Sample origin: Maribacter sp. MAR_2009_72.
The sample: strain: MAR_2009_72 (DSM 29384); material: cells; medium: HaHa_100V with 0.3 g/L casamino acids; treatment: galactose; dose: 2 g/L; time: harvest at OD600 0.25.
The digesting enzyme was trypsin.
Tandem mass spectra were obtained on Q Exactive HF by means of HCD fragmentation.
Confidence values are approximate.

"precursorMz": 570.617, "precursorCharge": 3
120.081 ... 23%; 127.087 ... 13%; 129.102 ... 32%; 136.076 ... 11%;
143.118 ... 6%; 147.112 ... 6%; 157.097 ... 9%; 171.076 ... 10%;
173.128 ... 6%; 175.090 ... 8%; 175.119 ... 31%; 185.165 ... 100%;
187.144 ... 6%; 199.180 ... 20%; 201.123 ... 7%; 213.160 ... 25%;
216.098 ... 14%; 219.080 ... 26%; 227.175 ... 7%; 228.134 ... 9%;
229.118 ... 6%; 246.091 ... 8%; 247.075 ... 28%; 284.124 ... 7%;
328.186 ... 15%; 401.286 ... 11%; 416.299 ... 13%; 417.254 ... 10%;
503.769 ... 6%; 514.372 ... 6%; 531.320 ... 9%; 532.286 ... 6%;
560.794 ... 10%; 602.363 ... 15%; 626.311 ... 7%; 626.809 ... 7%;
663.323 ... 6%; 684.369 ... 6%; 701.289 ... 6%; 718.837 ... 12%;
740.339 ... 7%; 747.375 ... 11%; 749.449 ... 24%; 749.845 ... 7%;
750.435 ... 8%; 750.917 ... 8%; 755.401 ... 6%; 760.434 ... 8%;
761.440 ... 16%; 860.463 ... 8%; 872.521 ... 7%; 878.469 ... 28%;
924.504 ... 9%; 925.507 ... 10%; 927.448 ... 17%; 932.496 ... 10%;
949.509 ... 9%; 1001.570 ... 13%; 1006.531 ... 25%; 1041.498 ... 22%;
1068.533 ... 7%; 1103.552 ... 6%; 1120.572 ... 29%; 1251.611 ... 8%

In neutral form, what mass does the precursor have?
Result 1708.829 Da; calc: (m/z − 1.00728) × 3.

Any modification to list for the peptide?
No modifications to list.

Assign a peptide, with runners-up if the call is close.
  LVDMMNGAEFADLKR [firm]

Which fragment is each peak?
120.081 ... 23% imm F; 127.087 ... 13% ?; 129.102 ... 32% ?; 136.076 ... 11% ?;
143.118 ... 6% ?; 147.112 ... 6% ?; 157.097 ... 9% ?; 171.076 ... 10% ?;
173.128 ... 6% ?; 175.090 ... 8% ?; 175.119 ... 31% y1+; 185.165 ... 100% a2+;
187.144 ... 6% ?; 199.180 ... 20% ?; 201.123 ... 7% int DL-CO; 213.160 ... 25% b2+;
216.098 ... 14% ?; 219.080 ... 26% int DM-CO; 227.175 ... 7% ?; 228.134 ... 9% ?;
229.118 ... 6% int DL; 246.091 ... 8% int MN; 247.075 ... 28% int DM; 284.124 ... 7% ?;
328.186 ... 15% b3+; 401.286 ... 11% ?; 416.299 ... 13% y3+; 417.254 ... 10% ?;
503.769 ... 6% y9++; 514.372 ... 6% ?; 531.320 ... 9% y4+; 532.286 ... 6% ?;
560.794 ... 10% y10++; 602.363 ... 15% y5+; 626.311 ... 7% y11++; 626.809 ... 7% y11++ M+1;
663.323 ... 6% ?; 684.369 ... 6% ?; 701.289 ... 6% ?; 718.837 ... 12% ?;
740.339 ... 7% y13-H2O++; 747.375 ... 11% ?; 749.449 ... 24% ?; 749.845 ... 7% ?;
750.435 ... 8% ?; 750.917 ... 8% ?; 755.401 ... 6% ?; 760.434 ... 8% ?;
761.440 ... 16% ?; 860.463 ... 8% y7-H2O+; 872.521 ... 7% ?; 878.469 ... 28% y7+;
924.504 ... 9% ?; 925.507 ... 10% ?; 927.448 ... 17% ?; 932.496 ... 10% ?;
949.509 ... 9% y8+; 1001.570 ... 13% ?; 1006.531 ... 25% y9+; 1041.498 ... 22% ?;
1068.533 ... 7% ?; 1103.552 ... 6% y10-NH3+; 1120.572 ... 29% y10+; 1251.611 ... 8% y11+
Apparently also in the isolation window: ILDRGEAGDNVGILLR, 3+, precursor 570.99. Ions: b2+ 227.175, y3+ 401.286, y4+ 514.372, b6+ 684.369, b7+ 755.401, b9+ 927.448, b10+ 1041.498